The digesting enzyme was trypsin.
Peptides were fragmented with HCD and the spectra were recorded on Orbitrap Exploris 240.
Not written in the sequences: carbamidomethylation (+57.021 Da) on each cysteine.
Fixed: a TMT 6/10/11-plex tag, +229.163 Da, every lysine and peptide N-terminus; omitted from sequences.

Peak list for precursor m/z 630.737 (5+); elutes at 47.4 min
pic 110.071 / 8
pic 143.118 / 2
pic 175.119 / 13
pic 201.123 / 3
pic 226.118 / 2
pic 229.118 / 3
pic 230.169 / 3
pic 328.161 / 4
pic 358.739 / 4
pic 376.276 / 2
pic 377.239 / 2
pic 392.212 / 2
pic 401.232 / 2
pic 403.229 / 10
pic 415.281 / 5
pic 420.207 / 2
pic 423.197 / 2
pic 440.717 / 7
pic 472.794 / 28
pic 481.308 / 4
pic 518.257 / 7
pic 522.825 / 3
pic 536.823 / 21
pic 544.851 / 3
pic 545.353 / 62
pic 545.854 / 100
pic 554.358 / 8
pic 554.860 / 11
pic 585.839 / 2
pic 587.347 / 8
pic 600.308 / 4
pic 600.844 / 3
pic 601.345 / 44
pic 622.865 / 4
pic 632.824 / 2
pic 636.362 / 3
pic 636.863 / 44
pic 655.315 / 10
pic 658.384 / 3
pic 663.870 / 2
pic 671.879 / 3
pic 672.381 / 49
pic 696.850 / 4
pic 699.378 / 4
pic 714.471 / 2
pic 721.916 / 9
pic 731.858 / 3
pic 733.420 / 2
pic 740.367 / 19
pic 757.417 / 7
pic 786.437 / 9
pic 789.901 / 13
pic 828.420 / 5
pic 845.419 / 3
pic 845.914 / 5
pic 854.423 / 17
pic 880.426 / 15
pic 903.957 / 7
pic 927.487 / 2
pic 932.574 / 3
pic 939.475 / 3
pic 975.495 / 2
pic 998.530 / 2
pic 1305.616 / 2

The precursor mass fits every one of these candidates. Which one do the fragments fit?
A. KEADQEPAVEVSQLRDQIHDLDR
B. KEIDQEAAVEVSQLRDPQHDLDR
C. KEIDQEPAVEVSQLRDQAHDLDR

Select B (KEIDQEAAVEVSQLRDPQHDLDR).

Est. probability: 0.99
Identified fragments: 110.071: immonium H | 175.119: y1 | 201.123: int(ID-CO) | 226.118: int(PQ) | 229.118: int(ID) | 230.169: intact tag | 328.161: y5^2 | 358.739: b2^2 | 403.229: y3 | 415.281: b3^2 | 440.717: y7^2 | 472.794: b4^2 | 518.257: y4 | 536.823: b5^2 | 601.345: b6^2 | 632.824: y10^2 | 636.863: b7^2 | 655.315: y5 | 663.870: b8-NH3^2 | 672.381: b8^2 | 696.850: y11^2 | 721.916: b9^2 | 731.858: y12-NH3^2 | 740.367: y12^2 | 757.417: b16^3 | 786.437: b10^2 | 789.901: y13^2 | 845.419: y14-H2O^2 | 845.914: y14-NH3^2 | 854.423: y14^2 | 880.426: y7 | 903.957: y15^2 | 939.475: y16^2